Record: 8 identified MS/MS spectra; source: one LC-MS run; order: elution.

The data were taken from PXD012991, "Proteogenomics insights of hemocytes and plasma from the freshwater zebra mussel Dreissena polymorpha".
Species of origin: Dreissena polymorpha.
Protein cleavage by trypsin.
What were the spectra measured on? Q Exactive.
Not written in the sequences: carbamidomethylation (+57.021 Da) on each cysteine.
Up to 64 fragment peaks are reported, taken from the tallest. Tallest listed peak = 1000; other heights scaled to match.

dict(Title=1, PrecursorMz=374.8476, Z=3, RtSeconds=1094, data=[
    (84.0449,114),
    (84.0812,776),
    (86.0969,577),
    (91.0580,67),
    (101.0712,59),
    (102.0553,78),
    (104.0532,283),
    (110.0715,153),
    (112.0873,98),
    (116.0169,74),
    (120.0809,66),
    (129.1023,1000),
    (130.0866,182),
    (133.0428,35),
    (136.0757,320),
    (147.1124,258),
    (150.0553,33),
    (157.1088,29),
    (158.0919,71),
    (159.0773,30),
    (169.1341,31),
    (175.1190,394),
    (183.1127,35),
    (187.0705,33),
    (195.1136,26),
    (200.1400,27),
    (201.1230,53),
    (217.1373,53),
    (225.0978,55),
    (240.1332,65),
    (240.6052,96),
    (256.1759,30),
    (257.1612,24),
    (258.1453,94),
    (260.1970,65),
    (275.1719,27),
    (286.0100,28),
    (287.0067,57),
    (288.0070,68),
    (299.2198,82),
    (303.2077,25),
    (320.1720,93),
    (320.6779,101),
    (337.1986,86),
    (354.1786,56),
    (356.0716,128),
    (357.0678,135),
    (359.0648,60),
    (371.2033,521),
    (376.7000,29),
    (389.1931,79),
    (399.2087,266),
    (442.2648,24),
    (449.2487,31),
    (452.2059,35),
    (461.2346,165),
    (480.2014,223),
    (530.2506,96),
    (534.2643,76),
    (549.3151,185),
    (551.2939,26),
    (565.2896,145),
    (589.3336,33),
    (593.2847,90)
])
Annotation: 175.1190 y1+ +R, 399.2087 y3+ +SH, 530.2506 y4+ +M, 320.1720 b2+ +RY, 480.2014 b3+ +C, 240.6052 b3++, 593.2847 b4+ +L, 157.1088 y1-H2O+, 158.0919 y1-NH3+, 452.2059 a3+, 565.2896 a4+, 86.0969 imm. L/I, 104.0532 imm. M, 110.0715 imm. H, 112.0873 imm. R-NH3, 133.0428 imm. C(cam), 136.0757 imm. Y
Likeliest peptide: RYCLMSHR (0.99)

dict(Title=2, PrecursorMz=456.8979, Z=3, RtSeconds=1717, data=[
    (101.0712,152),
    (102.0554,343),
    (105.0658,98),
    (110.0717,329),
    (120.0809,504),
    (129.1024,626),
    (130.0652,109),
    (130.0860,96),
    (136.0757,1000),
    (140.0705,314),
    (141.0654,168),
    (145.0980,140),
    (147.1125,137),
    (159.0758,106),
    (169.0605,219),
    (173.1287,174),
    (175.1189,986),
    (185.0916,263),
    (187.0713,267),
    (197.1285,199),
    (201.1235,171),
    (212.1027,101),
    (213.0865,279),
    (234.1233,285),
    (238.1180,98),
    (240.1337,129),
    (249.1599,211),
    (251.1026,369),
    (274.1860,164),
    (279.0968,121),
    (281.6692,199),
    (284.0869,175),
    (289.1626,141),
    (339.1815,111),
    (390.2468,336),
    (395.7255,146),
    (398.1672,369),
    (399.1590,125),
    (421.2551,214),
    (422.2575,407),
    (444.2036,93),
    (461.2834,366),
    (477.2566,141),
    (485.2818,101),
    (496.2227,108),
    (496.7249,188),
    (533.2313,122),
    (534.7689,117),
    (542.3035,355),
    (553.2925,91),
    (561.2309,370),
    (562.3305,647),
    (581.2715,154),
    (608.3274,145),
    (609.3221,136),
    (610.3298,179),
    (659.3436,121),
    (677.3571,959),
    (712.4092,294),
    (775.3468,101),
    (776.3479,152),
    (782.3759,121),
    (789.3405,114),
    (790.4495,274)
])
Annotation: 175.1189 y1+ +R, 390.2468 y3+ +SK, 461.2834 y4+ +A, 562.3305 y5+ +T, 281.6692 y5++, 677.3571 y6+ +D, 339.1815 y6++, 790.4495 y7+ +L, 395.7255 y7++, 477.2566 y8++ +Y, 534.7689 y9++ +D, 659.3436 y6-H2O+, 212.1027 b2-H2O+, 213.0865 b2-NH3+, 398.1672 b4-H2O+, 561.2309 b5-H2O+, 789.3405 b7-H2O+, 101.0712 a1+, 141.0654 internal AS-H2O, 159.0758 internal AS, 187.0713 internal AD, 251.1026 internal DY-CO, 279.0968 internal DY, 136.0757 imm. Y
Likeliest peptide: QTADYLDTASKR (0.99)

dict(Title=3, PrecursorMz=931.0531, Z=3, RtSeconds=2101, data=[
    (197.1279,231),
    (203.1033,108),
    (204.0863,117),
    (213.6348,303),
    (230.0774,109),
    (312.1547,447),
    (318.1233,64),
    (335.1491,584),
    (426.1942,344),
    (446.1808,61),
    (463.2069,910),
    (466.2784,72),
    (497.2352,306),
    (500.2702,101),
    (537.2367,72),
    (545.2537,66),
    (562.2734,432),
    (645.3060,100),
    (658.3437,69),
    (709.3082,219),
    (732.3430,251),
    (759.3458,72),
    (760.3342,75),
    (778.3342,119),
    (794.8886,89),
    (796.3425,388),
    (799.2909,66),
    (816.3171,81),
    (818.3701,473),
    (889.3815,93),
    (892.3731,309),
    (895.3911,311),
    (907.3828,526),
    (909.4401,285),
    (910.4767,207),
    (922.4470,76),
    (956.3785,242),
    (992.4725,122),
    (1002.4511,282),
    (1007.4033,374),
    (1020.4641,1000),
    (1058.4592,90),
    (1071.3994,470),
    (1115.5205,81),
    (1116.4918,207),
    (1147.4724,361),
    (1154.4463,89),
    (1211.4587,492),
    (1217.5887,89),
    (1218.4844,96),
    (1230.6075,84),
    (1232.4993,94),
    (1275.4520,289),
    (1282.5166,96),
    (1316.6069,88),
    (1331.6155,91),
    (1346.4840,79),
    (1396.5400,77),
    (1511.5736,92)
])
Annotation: 335.1491 y2+ +CR, 463.2069 y3+ +Q, 562.2734 y4+ +V, 709.3082 y5+ +M[+15.9949], 796.3425 y6+ +S, 956.3785 y7+ +C, 1071.3994 y8+ +D, 1275.4520 y10+ +GM[+15.9949], 1346.4840 y11+ +A, 1007.4033 y17++, 203.1033 b2+ +TT, 778.3342 b7+, 907.3828 b8+ +E, 1020.4641 b9+ +I, 1331.6155 b12+ +PVD, 318.1233 y2-NH3+, 446.1808 y3-NH3+, 545.2537 y4-NH3+, 732.3430 y6-CH4SO+, 892.3731 y7-CH4SO+, 1211.4587 y10-CH4SO+, 1396.5400 y12-CH4SO+, 760.3342 b7-H2O+, 889.3815 b8-H2O+, 1002.4511 b9-H2O+, 992.4725 a9+, 197.1279 internal PV, 230.0774 internal DN, 312.1547 internal PVD, 426.1942 internal PVDN, 497.2352 internal PVDNA, 500.2702 internal KEEI
Likeliest peptide: TTCGTKEEIPVDNAGM[+15.9949]DCSM[+15.9949]VQCR (0.99)

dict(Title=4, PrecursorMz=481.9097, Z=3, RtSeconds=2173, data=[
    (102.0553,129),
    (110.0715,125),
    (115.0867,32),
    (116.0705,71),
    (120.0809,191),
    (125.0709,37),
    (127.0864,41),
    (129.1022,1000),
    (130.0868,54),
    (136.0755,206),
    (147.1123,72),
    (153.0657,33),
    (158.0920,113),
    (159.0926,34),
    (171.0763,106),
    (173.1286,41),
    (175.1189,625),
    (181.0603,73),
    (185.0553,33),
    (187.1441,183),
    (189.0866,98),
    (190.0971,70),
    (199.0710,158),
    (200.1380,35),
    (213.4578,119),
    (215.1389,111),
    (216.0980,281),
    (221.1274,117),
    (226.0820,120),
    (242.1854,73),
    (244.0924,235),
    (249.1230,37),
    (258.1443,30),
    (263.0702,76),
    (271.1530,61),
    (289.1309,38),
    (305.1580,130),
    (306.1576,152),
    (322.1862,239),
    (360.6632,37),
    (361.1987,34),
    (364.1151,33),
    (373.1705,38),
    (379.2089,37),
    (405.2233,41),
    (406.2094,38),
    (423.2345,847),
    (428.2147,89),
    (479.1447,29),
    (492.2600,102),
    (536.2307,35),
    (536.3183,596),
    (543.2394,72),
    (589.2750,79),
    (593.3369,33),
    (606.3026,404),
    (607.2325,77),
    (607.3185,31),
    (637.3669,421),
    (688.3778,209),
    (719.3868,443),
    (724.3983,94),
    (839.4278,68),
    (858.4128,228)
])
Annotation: 175.1189 y1+ +R, 322.1862 y2+ +F, 423.2345 y3+ +T, 536.3183 y4+ +L, 637.3669 y5+ +T, 724.3983 y6+ +S, 839.4278 y7+ +D, 242.1854 b2+ +IK, 360.6632 b6++, 158.0920 y1-NH3+, 305.1580 y2-NH3+, 405.2233 y3-H2O+, 406.2094 y3-NH3+, 364.1151 internal DTM[+15.9949], 479.1447 internal DTM[+15.9949]D, 120.0809 imm. F
Likeliest peptide: IKDTM[+15.9949]DSTLTFR (0.98)

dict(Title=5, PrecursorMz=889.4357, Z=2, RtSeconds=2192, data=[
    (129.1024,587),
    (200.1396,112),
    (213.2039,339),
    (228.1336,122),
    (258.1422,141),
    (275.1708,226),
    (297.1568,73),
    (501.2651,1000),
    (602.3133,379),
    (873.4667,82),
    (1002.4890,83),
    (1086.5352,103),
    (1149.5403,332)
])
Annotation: 275.1708 y2+ +QK, 501.2651 y4+ +PE, 602.3133 y5+ +T, 873.4667 y8+ +ATV, 1149.5403 y10+ +EM[+15.9949], 228.1336 b2+ +LN, 129.1024 y1-H2O+, 258.1422 y2-NH3+, 1002.4890 y9-H2O+, 297.1568 b3-H2O+, 200.1396 a2+
Likeliest peptide: LNSTNVEM[+15.9949]ATVTPEQK (0.90)

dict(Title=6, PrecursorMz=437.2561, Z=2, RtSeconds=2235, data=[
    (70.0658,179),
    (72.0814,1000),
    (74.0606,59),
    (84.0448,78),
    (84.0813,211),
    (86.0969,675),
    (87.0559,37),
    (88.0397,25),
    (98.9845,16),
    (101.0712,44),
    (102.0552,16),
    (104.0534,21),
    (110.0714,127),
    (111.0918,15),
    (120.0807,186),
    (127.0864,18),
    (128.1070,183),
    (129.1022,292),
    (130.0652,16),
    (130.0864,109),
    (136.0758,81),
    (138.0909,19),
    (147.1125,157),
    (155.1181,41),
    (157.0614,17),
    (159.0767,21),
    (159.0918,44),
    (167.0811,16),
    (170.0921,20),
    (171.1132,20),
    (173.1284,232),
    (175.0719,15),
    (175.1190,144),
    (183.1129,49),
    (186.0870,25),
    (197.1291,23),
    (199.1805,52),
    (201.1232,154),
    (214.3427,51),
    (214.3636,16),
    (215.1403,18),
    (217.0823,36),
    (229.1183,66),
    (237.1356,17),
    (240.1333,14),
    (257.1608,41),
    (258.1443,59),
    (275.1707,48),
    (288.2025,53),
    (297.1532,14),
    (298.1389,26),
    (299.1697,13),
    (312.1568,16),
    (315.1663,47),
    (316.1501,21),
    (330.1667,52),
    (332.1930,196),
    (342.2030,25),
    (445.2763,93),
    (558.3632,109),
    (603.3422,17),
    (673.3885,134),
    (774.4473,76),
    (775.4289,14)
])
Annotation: 147.1125 y1+ +K, 275.1707 y2+ +Q, 332.1930 y3+ +G, 445.2763 y4+ +L, 558.3632 y5+ +L, 673.3885 y6+ +D, 201.1232 b2+ +VT, 316.1501 b3+ +D, 129.1022 y1-H2O+, 130.0864 y1-NH3+, 257.1608 y2-H2O+, 258.1443 y2-NH3+, 315.1663 y3-NH3+, 183.1129 b2-H2O+, 298.1389 b3-H2O+, 173.1284 a2+, 171.1132 internal LG, 186.0870 internal GQ, 217.0823 internal TD, 229.1183 internal DL, 299.1697 internal LGQ, 312.1568 internal TDL-H2O, 330.1667 internal TDL, 342.2030 internal DLL, 72.0814 imm. V, 74.0606 imm. T, 84.0448 imm. Q-NH3, 84.0813 imm. K-NH3, 86.0969 imm. L/I, 88.0397 imm. D, 101.0712 imm. Q
Likeliest peptide: VTDLLGQK (0.99)

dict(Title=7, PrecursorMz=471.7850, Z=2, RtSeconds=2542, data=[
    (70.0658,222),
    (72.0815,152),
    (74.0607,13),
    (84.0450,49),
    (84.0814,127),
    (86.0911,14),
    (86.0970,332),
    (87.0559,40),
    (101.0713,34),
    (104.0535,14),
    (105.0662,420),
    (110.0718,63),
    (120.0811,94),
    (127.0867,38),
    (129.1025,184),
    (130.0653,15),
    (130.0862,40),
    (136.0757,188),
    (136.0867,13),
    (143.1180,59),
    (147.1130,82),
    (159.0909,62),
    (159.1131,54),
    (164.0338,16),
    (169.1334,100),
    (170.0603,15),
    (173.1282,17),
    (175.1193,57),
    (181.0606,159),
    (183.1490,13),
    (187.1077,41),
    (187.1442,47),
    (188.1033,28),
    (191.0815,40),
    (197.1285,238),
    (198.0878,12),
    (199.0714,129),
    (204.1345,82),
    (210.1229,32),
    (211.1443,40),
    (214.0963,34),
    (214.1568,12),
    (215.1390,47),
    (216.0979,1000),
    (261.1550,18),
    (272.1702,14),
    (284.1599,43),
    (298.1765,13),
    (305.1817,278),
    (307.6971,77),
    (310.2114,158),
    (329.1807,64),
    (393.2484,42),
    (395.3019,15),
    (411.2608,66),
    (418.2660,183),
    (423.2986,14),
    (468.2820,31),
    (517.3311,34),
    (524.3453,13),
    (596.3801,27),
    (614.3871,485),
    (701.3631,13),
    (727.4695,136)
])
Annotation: 147.1130 y1+ +K, 204.1345 y2+ +G, 305.1817 y3+ +T, 418.2660 y4+ +I, 517.3311 y5+ +V, 614.3871 y6+ +P, 307.6971 y6++, 727.4695 y7+ +L, 216.0979 b2+ +SQ, 329.1807 b3+ +L, 129.1025 y1-H2O+, 130.0862 y1-NH3+, 187.1077 y2-NH3+, 596.3801 y6-H2O+, 198.0878 b2-H2O+, 199.0714 b2-NH3+, 188.1033 a2+, 169.1334 internal PV-CO, 183.1490 internal LP-CO, 187.1442 internal IT-CO, 197.1285 internal PV, 211.1443 internal LP, 215.1390 internal IT, 310.2114 internal LPV, 411.2608 internal PVIT, 423.2986 internal LPVI, 468.2820 internal PVITG, 70.0658 imm. P, 72.0815 imm. V, 74.0607 imm. T, 84.0450 imm. Q-NH3, 84.0814 imm. K-NH3, 86.0970 imm. L/I, 101.0713 imm. Q
Likeliest peptide: SQLPVITGK (0.99)

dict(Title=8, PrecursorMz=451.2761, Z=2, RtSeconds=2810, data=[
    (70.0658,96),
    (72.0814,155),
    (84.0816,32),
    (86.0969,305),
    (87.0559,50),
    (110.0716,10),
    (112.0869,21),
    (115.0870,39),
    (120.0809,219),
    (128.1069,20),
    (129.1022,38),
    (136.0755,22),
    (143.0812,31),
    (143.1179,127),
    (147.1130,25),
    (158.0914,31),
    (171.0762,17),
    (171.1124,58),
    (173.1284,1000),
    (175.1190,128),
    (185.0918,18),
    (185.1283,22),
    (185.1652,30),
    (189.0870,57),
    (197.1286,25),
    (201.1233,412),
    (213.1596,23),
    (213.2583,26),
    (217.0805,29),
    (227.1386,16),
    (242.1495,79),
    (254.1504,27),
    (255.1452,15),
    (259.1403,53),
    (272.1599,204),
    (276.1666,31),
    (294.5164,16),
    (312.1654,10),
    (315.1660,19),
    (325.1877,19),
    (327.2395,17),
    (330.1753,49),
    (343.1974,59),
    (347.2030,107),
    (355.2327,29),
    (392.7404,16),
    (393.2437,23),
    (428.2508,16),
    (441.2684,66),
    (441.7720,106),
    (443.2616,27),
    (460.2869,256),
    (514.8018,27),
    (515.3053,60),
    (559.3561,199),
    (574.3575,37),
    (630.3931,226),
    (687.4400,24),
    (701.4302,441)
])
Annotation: 175.1190 y1+ +R, 276.1666 y2+ +T, 347.2030 y3+ +A, 460.2869 y4+ +I, 559.3561 y5+ +V, 630.3931 y6+ +A, 701.4302 y7+ +A, 201.1233 b2+ +SL, 272.1599 b3+ +A, 343.1974 b4+ +A, 158.0914 y1-NH3+, 259.1403 y2-NH3+, 330.1753 y3-NH3+, 443.2616 y4-NH3+, 254.1504 b3-H2O+, 325.1877 b4-H2O+, 173.1284 a2+, 115.0870 internal AA-CO, 143.0812 internal AA, 143.1179 internal AV-CO, 171.1124 internal AV, 185.1283 internal LA, 185.1652 internal VI-CO, 213.1596 internal VI, 242.1495 internal AAV, 355.2327 internal LAAV, 72.0814 imm. V, 86.0969 imm. L/I, 112.0869 imm. R-NH3
Likeliest peptide: SLAAVIATR (0.99)